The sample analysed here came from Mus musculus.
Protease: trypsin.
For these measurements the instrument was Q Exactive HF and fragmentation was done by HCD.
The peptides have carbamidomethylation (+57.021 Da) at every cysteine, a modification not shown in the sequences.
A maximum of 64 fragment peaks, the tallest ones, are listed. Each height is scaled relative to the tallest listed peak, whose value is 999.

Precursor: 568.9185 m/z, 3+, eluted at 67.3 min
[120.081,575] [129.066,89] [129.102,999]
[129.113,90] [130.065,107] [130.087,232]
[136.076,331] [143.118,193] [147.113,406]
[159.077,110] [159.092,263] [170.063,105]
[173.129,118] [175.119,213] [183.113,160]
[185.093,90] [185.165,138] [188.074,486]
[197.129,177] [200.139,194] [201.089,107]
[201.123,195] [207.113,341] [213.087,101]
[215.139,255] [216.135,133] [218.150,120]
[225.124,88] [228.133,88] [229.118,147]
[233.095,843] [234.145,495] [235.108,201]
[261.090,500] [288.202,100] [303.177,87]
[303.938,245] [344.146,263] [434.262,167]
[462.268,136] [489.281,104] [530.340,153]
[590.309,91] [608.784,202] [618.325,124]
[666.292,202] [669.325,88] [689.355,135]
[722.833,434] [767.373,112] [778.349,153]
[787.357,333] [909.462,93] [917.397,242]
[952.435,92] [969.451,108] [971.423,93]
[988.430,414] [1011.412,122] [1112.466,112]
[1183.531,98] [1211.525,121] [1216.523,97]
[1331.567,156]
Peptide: MEIDDLASNMETVSK, carrying a sodium ion in place of a proton (+21.982 Da) at an undetermined site - probable, 90%
Species: Mus musculus
Neutral mass: 1703.734 Da
Peaks accounted for: y1-H2O 129.102; a2 233.095; b2 261.090; y2 234.145; y13²⁺ 722.833; y9 988.430; y1 147.113; y14²⁺ 787.357; internal IDD 344.146; y8 917.397; y1-NH3 130.087; y11²⁺ 608.784; y12²⁺ 666.292; y4 434.262; y12 1331.567; y14-H2O²⁺ 778.349; y2-H2O 216.135; b9-H2O 971.423